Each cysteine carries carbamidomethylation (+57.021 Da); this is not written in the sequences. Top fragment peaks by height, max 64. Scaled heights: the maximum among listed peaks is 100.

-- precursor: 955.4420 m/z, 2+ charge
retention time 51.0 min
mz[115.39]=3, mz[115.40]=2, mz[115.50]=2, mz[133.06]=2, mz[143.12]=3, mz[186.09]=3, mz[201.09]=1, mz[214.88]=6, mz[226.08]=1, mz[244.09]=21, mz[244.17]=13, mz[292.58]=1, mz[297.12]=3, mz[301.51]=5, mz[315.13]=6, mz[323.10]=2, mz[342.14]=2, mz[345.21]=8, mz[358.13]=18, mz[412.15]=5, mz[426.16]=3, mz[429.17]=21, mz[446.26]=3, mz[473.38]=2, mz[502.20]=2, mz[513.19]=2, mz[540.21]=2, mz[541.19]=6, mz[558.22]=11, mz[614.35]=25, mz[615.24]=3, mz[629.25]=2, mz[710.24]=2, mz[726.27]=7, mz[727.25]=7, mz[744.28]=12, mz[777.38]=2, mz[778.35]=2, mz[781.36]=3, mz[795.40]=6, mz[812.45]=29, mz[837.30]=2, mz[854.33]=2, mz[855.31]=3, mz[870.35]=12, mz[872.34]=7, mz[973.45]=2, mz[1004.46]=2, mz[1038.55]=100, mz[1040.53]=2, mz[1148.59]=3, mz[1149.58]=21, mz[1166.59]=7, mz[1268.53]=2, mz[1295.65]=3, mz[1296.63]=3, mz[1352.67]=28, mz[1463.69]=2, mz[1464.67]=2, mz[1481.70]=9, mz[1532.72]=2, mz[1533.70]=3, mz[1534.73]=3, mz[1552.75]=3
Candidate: DQNAEGEQPEPTPATTPK
Match confidence: very high
Theoretical neutral mass: 1908.8701 Da
Source protein: Apoptotic chromatin condensation inducer 1 (ACIN1, A0A8V0XM45)
Location: 395-412
Organism: Gallus gallus
Observed mass: 1908.869 Da
Order not shown by the fragments: D1-Q2, P9-E10, P11-T12, P13-A14, P17-K18
Fragment ions: y10+ (1038.55), y8+ (812.45), y13+ (1352.67), y6+ (614.35), b4+ (429.17), b2+ (244.09), y11-NH3+ (1149.58), b3+ (358.13), y2+ (244.17), b7+ (744.28), b5+ (558.22), y14+ (1481.70), y3+ (345.21), b7-NH3+ (727.25), b7-H2O+ (726.27), b8+ (872.34), b5-NH3+ (541.19), internal NAE (315.13), b4-NH3+ (412.15), y11-H2O+ (1148.59), internal NA (186.09), y15-H2O+ (1534.73), b8-NH3+ (855.31), y12+ (1295.65), y15+ (1552.75), internal NAE-H2O (297.12), b6+ (615.24), y4+ (446.26), b8-H2O+ (854.33), b5-H2O+ (540.21), b2-H2O+ (226.08), internal AE (201.09)

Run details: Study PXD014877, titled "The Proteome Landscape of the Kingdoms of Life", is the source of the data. The protein sample was treated with trypsin for digestion. Spectra were acquired by HCD fragmentation; the instrument was Q Exactive.